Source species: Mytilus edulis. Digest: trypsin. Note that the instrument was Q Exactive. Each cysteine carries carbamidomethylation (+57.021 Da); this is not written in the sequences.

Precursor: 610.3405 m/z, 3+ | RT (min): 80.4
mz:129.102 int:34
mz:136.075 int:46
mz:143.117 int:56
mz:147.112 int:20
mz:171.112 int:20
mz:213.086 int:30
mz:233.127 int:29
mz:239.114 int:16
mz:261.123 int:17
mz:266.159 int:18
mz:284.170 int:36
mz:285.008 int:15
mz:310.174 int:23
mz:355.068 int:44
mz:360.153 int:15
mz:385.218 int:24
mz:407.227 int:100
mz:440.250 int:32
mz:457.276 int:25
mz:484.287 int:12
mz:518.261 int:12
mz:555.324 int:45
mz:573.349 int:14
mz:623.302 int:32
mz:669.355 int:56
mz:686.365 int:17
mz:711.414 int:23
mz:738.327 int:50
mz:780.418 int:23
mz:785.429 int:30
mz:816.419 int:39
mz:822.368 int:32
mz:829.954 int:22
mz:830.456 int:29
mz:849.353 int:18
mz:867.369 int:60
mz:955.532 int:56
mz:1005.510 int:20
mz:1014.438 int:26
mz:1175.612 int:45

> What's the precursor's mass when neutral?
1828.000 Da, calculated as (m/z − 1.00728) × 3.

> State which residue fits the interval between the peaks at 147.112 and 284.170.
Gap: 137.058 | Match: histidine (H) | Residue mass: 137.059

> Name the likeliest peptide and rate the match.
GLVFRPIGDYGVAVTHK
Chance of being right: 99%

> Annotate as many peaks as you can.
y1	147.112
y2	284.170
y3	385.218
y4	484.287
y5	555.324
y7	711.414
y14^2	780.418
y15^2	829.954
b2	171.112
b5	573.349
b9	955.532
b11	1175.612
y1-H2O	129.102
y2-H2O	266.159
a2	143.117
imm. Y	136.075
y15^2 iso1	830.456

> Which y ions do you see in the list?
y1, y2, y3, y4, y5, y7, y14 and y15.

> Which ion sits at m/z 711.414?
The signal at m/z 711.414 is annotated y7: the last 7 residues (GVAVTHK), charge 1+.

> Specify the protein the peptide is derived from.
Uncharacterized protein (MEDL_20850, A0A8S3RHM0), residues 110 to 126 (other genes whose proteins hold it: 1).